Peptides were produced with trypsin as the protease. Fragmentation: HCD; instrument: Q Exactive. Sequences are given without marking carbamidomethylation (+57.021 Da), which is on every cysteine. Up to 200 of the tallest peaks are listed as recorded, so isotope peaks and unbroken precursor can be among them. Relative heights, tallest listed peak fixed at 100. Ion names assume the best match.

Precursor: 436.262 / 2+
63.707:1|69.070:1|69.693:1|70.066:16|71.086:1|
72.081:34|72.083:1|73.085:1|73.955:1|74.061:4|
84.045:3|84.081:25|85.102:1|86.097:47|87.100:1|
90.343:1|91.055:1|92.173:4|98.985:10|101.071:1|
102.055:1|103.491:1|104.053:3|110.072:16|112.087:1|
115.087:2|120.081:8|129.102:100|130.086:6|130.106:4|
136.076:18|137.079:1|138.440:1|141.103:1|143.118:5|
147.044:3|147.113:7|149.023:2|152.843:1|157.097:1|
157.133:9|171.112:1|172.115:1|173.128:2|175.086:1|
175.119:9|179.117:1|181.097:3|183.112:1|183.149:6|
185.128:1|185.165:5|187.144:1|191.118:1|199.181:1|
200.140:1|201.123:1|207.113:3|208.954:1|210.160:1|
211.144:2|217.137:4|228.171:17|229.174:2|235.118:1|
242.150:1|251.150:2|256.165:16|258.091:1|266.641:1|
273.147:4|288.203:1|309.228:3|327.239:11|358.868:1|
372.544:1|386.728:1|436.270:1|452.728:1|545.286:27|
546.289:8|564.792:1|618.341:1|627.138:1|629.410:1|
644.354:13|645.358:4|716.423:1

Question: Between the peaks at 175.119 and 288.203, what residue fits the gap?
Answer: They sit 113.084 apart, and that matches leucine or isoleucine (L/I) (residue mass 113.084).

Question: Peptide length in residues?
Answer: It contains 7 residues.

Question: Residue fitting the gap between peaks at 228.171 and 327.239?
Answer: The interval measures 99.068 and matches valine (V), residue mass 99.068.

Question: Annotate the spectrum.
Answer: y_1 (175.119), y_2 (288.203), y_4 (545.286), y_4++ (273.147), y_5 (644.354), y_6++ (386.728), b_2 (228.171), b_3 (327.239), b_2-H2O (210.160), b_2-NH3 (211.144), b_3-H2O (309.228), P immonium (70.066), V immonium (72.081), K-NH3 immonium (84.081), L/I immonium (86.097), R-NH3 immonium (112.087), V immonium iso1 (73.085), L/I immonium iso1 (87.100), b_2 iso1 (229.174), y_4 iso1 (546.289), y_5 iso1 (645.358)

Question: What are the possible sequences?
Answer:
  VKVPCLR: 0.99

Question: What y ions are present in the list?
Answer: y1, y2, y4, y5 and y6.

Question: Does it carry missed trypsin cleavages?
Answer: 1, C-terminal to K2.

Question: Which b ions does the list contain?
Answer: b2 and b3.